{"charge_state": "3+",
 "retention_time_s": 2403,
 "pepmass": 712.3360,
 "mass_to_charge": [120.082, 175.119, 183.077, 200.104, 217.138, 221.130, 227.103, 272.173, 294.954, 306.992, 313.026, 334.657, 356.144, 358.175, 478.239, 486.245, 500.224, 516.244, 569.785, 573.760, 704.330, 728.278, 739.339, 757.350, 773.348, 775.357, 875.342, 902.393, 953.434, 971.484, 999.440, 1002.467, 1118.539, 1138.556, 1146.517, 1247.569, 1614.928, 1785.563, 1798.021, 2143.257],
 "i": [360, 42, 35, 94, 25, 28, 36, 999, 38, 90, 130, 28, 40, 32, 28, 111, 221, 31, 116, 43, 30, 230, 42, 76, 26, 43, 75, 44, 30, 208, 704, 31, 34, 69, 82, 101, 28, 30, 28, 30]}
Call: AQGTGTTSAITFPEEQEDPR
Est. probability: 0.99
Chemical formula: C89H139N25O36
Monoisotopic mass: 2133.9815 Da
Precursor mass error: +2.2 ppm
Stretches of unproven order: A1-Q2, G3-T4, G5-T6, T7-S8, E15-D18
Fragment assignments:
| m/z | ion |
|---|---|
| 175.119 | y1 |
| 272.173 | y2 |
| 773.348 | y6 |
| 902.393 | y7 |
| 999.440 | y8 |
| 500.224 | y8^2 |
| 1146.517 | y9 |
| 573.760 | y9^2 |
| 1247.569 | y10 |
| 200.104 | b2 |
| 358.175 | b4 |
| 516.244 | b6 |
| 704.330 | b8 |
| 775.357 | b9 |
| 183.077 | b2-NH3 |
| 757.350 | b9-H2O |
| 971.484 | b11-H2O |
| 1118.539 | b12-H2O |
| 227.103 | int PE |
| 356.144 | int PEE |
| 728.278 | int PEEQED |
| 120.082 | Imm-F |

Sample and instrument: Biological source: Homo sapiens. Fragmentation: HCD.